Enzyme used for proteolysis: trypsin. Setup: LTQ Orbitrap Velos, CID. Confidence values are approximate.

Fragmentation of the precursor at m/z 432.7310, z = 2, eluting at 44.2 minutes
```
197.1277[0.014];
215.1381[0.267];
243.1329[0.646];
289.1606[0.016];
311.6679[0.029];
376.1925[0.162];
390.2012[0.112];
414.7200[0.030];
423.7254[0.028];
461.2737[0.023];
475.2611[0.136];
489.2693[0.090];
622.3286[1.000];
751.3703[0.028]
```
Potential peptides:
1. IEFVSNR (prob. 0.99)
Modifications: none | Molecular formula: C38H61N11O12 | Precursor mass error: -3.1 ppm | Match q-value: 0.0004 | Precursor neutral mass: 863.447 Da
Fragment ions:
```
197.1277[0.014] unassigned;
215.1381[0.267] a2;
243.1329[0.646] b2;
289.1606[0.016] y2;
311.6679[0.029] y5^2;
376.1925[0.162] y3;
390.2012[0.112] b3;
414.7200[0.030] unassigned;
423.7254[0.028] precursor-H2O^2;
461.2737[0.023] a4;
475.2611[0.136] y4;
489.2693[0.090] b4;
622.3286[1.000] y5;
751.3703[0.028] y6
```